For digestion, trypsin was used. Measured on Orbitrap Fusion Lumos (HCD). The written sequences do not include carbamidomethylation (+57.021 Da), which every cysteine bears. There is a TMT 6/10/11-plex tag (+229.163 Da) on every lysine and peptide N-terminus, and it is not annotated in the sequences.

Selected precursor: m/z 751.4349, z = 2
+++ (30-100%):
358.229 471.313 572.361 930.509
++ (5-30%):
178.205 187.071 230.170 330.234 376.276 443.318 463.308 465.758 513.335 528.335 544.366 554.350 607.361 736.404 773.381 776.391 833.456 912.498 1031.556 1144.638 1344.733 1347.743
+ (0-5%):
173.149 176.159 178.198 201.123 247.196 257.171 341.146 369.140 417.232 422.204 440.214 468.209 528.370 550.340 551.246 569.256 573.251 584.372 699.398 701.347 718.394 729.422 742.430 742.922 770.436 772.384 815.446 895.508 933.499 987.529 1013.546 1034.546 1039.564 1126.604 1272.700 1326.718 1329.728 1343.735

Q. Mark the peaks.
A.
376.276	y1 +K
463.308	y2 +S
550.340	y3 +S
607.361	y4 +G
736.404	y5 +E
833.456	y6 +P
417.232	y6++
930.509	y7 +P
465.758	y7++
1031.556	y8 +T
1144.638	y9 +L
358.229	b1 +Q
471.313	b2 +L
572.361	b3 +T
895.508	b6 +PPE
1039.564	b8 +GS
1126.604	b9 +S
718.394	y5-H2O
815.446	y6-H2O
912.498	y7-H2O
1013.546	y8-H2O
554.350	b3-H2O
330.234	a1
443.318	a2
544.366	a3
742.430	precursor-H2O++
742.922	precursor-NH3++
187.071	int EG
468.209	int PPEGS
230.170	tag ion

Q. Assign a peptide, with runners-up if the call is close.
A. QLTPPEGSSK
Estimated confidence: very strong, 99%